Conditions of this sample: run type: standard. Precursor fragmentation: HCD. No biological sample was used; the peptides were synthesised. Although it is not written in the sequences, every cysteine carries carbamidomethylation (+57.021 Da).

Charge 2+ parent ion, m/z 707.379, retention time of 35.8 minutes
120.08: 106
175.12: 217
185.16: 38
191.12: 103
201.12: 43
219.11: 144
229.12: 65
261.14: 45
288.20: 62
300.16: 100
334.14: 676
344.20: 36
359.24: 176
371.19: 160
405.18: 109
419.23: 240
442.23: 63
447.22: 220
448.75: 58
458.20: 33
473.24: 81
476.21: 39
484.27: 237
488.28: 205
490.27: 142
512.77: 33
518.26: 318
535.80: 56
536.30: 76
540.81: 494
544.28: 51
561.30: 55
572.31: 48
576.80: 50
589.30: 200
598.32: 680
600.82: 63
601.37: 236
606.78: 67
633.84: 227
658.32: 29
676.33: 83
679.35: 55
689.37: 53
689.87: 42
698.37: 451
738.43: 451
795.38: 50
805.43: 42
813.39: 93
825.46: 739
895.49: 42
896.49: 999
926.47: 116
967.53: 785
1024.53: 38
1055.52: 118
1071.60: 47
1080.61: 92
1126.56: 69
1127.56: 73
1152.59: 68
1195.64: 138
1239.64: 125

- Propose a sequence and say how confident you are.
  FADLAASHLEAIR [99%]

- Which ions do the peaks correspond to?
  [(120.08, "immonium F"), (175.12, "y1"), (191.12, "a2"), (201.12, "int. DL-CO"), (219.11, "b2"), (229.12, "int. DL"), (288.20, "y2"), (300.16, "int. ADL"), (334.14, "b3"), (359.24, "y3"), (371.19, "int. ADLA"), (419.23, "a4"), (447.22, "b4"), (448.75, "y8^2"), (484.27, "y9^2"), (488.28, "y4"), (490.27, "a5"), (518.26, "b5"), (540.81, "y10^2"), (561.30, "a6"), (589.30, "b6"), (598.32, "y11^2"), (601.37, "y5"), (633.84, "y12^2"), (658.32, "b7-H2O"), (676.33, "b7"), (698.37, "precursor-H2O^2"), (738.43, "y6"), (795.38, "b8-H2O"), (813.39, "b8"), (825.46, "y7"), (896.49, "y8"), (926.47, "b9"), (967.53, "y9"), (1055.52, "b10"), (1080.61, "y10"), (1126.56, "b11"), (1127.56, "b11 isotope"), (1195.64, "y11"), (1239.64, "b12")]

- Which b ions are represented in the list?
  b2, b3, b4, b5, b6, b7, b8, b9, b10, b11 and b12.